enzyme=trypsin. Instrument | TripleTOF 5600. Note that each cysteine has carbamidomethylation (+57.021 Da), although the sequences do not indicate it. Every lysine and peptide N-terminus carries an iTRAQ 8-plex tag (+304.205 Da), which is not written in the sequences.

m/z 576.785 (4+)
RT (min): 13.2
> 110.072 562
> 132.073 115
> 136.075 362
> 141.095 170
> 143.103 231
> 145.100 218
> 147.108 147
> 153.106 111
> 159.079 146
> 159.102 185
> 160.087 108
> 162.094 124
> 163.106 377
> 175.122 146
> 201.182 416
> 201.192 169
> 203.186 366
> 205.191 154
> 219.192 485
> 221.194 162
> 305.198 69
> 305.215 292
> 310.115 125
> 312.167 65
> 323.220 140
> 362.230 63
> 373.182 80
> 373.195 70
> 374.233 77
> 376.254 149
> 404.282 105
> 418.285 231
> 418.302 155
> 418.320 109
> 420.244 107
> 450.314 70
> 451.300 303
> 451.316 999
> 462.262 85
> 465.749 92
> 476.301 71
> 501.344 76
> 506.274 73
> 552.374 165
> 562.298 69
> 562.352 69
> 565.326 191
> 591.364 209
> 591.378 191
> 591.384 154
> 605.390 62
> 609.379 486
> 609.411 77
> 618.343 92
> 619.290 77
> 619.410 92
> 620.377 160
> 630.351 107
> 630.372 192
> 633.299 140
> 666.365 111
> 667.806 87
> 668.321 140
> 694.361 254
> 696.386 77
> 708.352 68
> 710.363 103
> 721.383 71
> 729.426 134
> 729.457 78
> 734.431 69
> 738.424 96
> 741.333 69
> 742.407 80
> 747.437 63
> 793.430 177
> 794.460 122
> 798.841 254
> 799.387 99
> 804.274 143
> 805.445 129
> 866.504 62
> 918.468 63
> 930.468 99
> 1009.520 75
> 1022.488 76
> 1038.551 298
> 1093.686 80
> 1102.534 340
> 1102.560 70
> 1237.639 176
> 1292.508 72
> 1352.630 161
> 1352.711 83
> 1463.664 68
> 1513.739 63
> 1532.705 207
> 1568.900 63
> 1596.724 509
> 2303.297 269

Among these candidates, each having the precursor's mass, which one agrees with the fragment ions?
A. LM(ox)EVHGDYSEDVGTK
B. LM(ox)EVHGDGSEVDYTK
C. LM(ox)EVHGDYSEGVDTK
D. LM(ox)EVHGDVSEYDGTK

LM(ox)EVHGDYSEDVGTK, option A. Matching the b and y ions to the spectrum gives 13 for A, 7 for B, 10 for C and 9 for D.

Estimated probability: 99%
Labelled peaks: [(110.07, "imm(H)"), (136.08, "imm(Y)"), (305.20, "y3^2"), (418.30, "b1"), (451.32, "y1"), (465.75, "b5^2"), (552.37, "y2"), (565.33, "b2"), (591.38, "y3-18"), (609.38, "y3"), (630.37, "b3-64"), (633.30, "b8^2"), (666.37, "a3"), (667.81, "b9-18^2"), (694.36, "b3"), (741.33, "b10^2"), (793.43, "b4"), (798.84, "b11^2"), (1102.56, "b7"), (1352.63, "b9"), (1463.66, "b10-18"), (1532.71, "b11-64"), (1596.72, "b11")]